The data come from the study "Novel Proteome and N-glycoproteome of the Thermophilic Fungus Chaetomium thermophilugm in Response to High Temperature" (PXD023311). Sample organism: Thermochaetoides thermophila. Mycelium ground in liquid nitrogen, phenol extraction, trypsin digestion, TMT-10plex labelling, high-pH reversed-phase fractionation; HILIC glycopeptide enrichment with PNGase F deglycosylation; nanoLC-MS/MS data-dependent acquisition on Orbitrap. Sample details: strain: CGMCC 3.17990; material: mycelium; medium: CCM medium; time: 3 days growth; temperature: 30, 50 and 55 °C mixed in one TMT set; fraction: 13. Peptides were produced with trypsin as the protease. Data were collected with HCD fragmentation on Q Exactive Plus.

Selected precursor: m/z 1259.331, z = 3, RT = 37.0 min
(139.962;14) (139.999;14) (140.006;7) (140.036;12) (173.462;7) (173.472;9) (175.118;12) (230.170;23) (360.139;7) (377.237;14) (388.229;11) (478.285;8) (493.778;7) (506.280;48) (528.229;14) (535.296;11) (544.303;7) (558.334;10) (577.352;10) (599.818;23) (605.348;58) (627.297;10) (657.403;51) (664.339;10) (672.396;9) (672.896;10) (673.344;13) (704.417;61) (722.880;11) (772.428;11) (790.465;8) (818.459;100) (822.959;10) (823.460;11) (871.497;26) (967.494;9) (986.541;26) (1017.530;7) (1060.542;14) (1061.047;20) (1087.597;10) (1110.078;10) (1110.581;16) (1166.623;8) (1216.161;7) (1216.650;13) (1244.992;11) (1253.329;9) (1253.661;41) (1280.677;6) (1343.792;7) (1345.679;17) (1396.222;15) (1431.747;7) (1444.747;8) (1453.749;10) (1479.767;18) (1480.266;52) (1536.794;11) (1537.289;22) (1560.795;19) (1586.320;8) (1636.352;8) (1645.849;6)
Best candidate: (tmt)-FEVVNPATEEVIVSVC(cam)EATEK(tmt)DVDVAVAAAR (0.99)
Modified residues: a TMT 6/10/11-plex tag on the N-terminus, carbamidomethylation on C16 and a TMT 6/10/11-plex tag on K21
Matched intensity: 80%
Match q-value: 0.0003
Protein: aldehyde dehydrogenase (NAD(+)) (CTHT_0006570, G0RYG1)
Taxon: Chaetomium thermophilum
Neutral mass: 3774.971 Da
Residues the ladder does not order: P6-A7, S14-V15, C16-E17, A18-E20, K21-D22, A26-V27
Peak identities:
mz,ion
175.118,y1
230.170,tag ion
360.139,internal TEE
377.237,b1
388.229,y4
478.285,a2
506.280,b2
528.229,internal PATEE
558.334,y6
577.352,a3
605.348,b3
627.297,internal PATEEV
657.403,y7
672.396,y11(2+)
672.896,y11(2+) isotope
704.417,b4
772.428,y8
790.465,a5
818.459,b5
822.959,y14(2+)
823.460,y14(2+) isotope
871.497,y9
967.494,y16(2+)
986.541,b7
1060.542,y18(2+)
1061.047,y18(2+) isotope
1087.597,b8
1110.078,y19(2+)
1110.581,y19(2+) isotope
1166.623,y20(2+)
1216.161,y21(2+)
1216.650,b9
1253.329,prec-H2O(3+)
1253.661,prec-NH3(3+)
1280.677,y22(2+)
1343.792,y11
1345.679,b10
1444.747,b11
1479.767,y26(2+)
1480.266,y26(2+) isotope
1536.794,y27(2+)
1537.289,y27(2+) isotope
1586.320,y28(2+)
1636.352,b26-H2O(2+)